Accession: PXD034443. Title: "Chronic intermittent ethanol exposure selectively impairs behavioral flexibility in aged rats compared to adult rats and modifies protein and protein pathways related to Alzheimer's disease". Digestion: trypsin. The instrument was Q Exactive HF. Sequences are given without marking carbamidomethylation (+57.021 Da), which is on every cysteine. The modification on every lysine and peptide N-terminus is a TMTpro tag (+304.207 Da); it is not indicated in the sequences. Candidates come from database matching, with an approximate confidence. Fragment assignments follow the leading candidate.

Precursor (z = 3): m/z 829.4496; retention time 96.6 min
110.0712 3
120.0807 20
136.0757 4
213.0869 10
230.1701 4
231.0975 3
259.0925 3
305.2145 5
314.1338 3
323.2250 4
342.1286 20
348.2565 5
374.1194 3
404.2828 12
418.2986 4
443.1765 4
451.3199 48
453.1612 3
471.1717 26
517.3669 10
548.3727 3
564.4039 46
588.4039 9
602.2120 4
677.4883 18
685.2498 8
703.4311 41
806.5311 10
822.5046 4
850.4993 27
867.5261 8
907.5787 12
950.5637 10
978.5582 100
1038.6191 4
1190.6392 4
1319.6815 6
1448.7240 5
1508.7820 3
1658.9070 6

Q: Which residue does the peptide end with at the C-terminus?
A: That is lysine (K).

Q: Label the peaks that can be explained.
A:
451.3199,y(1) +K
564.4039,y(2) +L
677.4883,y(3) +I
806.5311,y(4) +E
907.5787,y(5) +T
1038.6191,y(6) +M
1508.7820,y(10)
404.2828,b(1) +V
517.3669,b(2) +L
588.4039,b(3) +A
703.4311,b(4) +D
850.4993,b(5) +F
978.5582,b(6) +Q
1190.6392,b(8) +PD
1319.6815,b(9) +E
1448.7240,b(10) +E
822.5046,a(5)
950.5637,a(6)
213.0869,int. PD
231.0975,int. TE
259.0925,int. EE
342.1286,int. PDE
374.1194,int. DEE
471.1717,int. PDEE
602.2120,int. PDEEM
120.0807,imm F
305.2145,intact tag

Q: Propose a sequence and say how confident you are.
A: VLADFQPDEEMTEILK - 0.99

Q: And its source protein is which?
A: Breast cancer anti-estrogen resistance protein 3 homolog (Bcar3, D3ZAZ5), residues 764 to 779.